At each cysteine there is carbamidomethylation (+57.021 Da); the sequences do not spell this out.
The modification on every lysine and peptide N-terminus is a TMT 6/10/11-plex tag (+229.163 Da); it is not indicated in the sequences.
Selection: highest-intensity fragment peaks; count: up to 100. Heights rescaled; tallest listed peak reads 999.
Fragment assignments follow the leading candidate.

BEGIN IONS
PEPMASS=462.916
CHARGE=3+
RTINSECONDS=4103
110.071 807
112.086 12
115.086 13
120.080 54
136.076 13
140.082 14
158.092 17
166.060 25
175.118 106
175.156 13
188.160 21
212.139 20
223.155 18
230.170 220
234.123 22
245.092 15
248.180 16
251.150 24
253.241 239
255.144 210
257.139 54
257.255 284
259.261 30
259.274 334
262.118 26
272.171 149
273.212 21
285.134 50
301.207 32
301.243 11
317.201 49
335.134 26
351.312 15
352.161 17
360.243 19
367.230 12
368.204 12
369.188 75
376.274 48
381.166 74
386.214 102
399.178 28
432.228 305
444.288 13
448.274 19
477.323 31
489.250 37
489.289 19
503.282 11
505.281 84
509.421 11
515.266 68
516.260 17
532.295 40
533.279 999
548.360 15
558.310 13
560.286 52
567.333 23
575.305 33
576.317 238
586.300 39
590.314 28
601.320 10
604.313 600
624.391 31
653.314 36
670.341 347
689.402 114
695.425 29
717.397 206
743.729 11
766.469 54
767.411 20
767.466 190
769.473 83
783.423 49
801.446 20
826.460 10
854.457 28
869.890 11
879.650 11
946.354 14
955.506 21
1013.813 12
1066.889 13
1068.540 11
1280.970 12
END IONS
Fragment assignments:
ion	m/z
y1 +R	175.118
y2 +P	272.171
y3 +N	386.214
y5 +HF	670.341
y6 +L	783.423
y8 +TA	955.506
b1 +S	317.201
b2 +D	432.228
b3 +T	533.279
b4 +A	604.313
b5 +L	717.397
b6 +H	854.457
y1-NH3	158.092
y2-NH3	255.144
y3-H2O	368.204
y3-NH3	369.188
y4-NH3	516.260
y5-NH3	653.314
b3-H2O	515.266
b4-H2O	586.300
a3	505.281
a4	576.317
a5	689.402
a6	826.460
int. LH-CO	223.155
int. FN-CO	234.123
int. LH	251.150
int. HF-CO	257.139
int. FN	262.118
int. HF	285.134
int. HFN	399.178
immonium H	110.071
immonium R-NH3	112.086
immonium F	120.080
cleaved tag	230.170
Interpretation: SDTALHFNPR (0.99)
PTMs: only the fixed ones | Calculated mass: 1385.7255 Da | Intensity explained: 70% | Bonds covered: 9 of 9 | Measured neutral mass: 1385.726 Da

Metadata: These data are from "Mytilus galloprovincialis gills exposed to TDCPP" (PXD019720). Sample species: Mytilus galloprovincialis. Digested with trypsin. Which instrument? LTQ Orbitrap Elite.